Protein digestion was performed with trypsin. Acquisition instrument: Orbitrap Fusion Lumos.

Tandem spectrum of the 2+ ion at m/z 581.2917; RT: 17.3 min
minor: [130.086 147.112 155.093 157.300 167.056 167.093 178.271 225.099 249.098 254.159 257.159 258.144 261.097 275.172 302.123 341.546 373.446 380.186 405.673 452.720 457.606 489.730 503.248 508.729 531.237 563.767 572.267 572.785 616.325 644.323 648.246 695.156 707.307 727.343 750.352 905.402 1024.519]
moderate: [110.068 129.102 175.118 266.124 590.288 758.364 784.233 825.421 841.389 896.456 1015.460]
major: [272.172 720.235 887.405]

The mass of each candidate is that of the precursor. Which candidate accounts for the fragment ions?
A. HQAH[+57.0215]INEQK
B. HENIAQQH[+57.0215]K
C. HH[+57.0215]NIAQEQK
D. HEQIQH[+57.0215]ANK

Answer: A
Matches among the b and y ions: 11 for A, 3 for B, 6 for C and 3 for D.

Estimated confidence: good, 90%
Annotated peaks: 129.10 is y1-H2O, 130.09 is y1-NH3, 147.11 is y1, 249.10 is b2-NH3, 257.16 is y2-H2O, 258.14 is y2-NH3, 266.12 is b2, 275.17 is y2, 503.25 is a4, 531.24 is b4, 572.79 is parent-NH3^2, 616.33 is a5, 644.32 is b5, 758.36 is b6, 825.42 is y6, 887.41 is b7, 896.46 is y7, 1015.46 is b8, 1024.52 is y8